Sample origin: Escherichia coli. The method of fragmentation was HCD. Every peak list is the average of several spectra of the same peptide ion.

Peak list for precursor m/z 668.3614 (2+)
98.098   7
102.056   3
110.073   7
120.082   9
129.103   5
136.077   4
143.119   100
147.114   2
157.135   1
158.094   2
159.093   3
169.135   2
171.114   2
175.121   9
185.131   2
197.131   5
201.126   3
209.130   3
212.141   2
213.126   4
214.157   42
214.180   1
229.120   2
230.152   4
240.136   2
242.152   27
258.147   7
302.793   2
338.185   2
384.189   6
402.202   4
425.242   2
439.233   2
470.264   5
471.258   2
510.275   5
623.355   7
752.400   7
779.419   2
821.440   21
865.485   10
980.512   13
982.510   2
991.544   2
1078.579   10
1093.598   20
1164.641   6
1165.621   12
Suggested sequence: (+58.01)-LALDIEIATYR (0.99)
Modified residues: carboxymethylation on the N-terminus | Formula: C60H98N14O20 | Monoisotopic mass: 1334.7082 Da | Backbone bonds with an ion: 10 of 10 | Residues whose order the peaks leave open: none
Peak labels: 1093.598 is y9 | 980.512 is y8 | 865.485 is y7 | 175.121 is y1 | 623.355 is y5 | 752.400 is y6 | 1164.641 is y10 | 510.275 is y4 | 136.077 is imm Y | 102.056 is imm E | 439.233 is y3 | 158.094 is y1-NH3 | 338.185 is y2